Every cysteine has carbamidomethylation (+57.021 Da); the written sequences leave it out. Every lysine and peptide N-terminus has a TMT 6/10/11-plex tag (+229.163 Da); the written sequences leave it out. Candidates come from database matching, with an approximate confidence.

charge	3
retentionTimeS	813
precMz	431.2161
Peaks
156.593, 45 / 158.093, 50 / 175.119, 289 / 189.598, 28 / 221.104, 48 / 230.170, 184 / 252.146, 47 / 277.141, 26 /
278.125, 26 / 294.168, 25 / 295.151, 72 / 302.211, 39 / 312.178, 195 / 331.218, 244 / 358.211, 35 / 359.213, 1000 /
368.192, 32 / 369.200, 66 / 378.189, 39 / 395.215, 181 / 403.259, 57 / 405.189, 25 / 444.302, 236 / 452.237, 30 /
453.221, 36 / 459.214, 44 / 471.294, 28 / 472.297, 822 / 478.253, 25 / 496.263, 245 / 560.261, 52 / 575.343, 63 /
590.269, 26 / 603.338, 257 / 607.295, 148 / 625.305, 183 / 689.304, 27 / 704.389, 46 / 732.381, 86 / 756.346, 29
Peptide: ELMETM[+15.9949]HR
ID confidence: near certain
Other possibilities: n/a
Chemical formula: C50[13C]4H91N14[15N]O17S2
Theoretical neutral mass: 1290.6263 Da
Precursor error: +0.1 ppm
Stretches of unproven order: none
Peak assignments:
359.21: b1
472.30: b2
175.12: y1
603.34: b3
496.26: y4-CH4SO
331.22: a1
444.30: a2
312.18: y2
230.17: whole tag
625.31: y5-CH4SO
395.22: y3-CH4SO
732.38: b4
295.15: y2-NH3
575.34: a3
560.26: y4
158.09: y1-NH3
704.39: a4
156.59: y2^2
459.21: y3
756.35: y6-CH4SO
689.30: y5
294.17: y2-H2O

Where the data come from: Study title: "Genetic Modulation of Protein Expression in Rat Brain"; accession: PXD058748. Origin (species): Rattus norvegicus. Conditions of this sample: material: whole brain. Proteolysis was carried out with trypsin. Peptides were fragmented with HCD and the spectra were recorded on Orbitrap Fusion.